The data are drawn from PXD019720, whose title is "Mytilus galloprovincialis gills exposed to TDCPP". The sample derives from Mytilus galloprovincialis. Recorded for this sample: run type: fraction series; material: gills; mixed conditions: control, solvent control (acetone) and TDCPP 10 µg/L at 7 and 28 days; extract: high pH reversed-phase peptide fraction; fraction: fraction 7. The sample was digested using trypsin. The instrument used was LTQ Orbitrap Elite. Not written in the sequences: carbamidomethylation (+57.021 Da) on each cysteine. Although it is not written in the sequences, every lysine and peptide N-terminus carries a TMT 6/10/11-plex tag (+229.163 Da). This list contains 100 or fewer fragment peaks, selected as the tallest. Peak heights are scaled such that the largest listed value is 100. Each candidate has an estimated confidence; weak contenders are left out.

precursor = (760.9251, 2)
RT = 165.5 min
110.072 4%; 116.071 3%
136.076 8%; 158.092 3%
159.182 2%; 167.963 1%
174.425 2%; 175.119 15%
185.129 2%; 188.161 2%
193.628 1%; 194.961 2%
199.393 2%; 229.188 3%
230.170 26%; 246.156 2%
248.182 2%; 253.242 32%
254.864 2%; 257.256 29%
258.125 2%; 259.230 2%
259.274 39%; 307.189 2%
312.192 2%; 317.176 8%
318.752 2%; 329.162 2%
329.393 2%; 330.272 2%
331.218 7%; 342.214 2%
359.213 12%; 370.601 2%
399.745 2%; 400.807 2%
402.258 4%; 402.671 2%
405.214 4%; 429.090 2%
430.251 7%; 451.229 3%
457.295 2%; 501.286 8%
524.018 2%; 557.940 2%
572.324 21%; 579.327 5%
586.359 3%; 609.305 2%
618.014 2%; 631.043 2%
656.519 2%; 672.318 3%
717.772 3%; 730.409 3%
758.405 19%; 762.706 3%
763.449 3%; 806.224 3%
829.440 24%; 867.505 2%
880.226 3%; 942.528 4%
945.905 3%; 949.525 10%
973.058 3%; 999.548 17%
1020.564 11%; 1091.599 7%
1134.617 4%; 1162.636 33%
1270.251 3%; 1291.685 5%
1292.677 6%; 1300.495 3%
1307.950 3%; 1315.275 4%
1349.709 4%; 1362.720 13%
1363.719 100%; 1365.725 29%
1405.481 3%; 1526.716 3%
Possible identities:
  EAAAWALGYIAR 0.99
Modifications: only the fixed ones
Elemental formula: C68[13C]4H110N17[15N]O18
Monoisotopic mass: 1519.8350 Da
Precursor error: +0.4 ppm
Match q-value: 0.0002
Source protein: Sperm-associated antigen 6 (MGAL_10B072896, A0A8B6GL71)
Protein positions: 143-154
Species: Mytilus galloprovincialis
Measured neutral mass: 1519.836 Da
Peaks accounted for:
- 175.119: y1+ +R
- 246.156: y2+ +A
- 579.327: y5+ +GYI
- 763.449: y7+ +AL
- 949.525: y8+ +W
- 1020.564: y9+ +A
- 1091.599: y10+ +A
- 1162.636: y11+ +A
- 359.213: b1+ +E
- 430.251: b2+ +A
- 501.286: b3+ +A
- 572.324: b4+ +A
- 758.405: b5+ +W
- 829.440: b6+ +A
- 942.528: b7+ +L
- 999.548: b8+ +G
- 158.092: y1-NH3+
- 342.214: y3-NH3+
- 331.218: a1+
- 402.258: a2+
- 730.409: a5+
- 329.162: int. AAW
- 405.214: int. ALGY
- 136.076: immonium Y
- 230.170: whole tag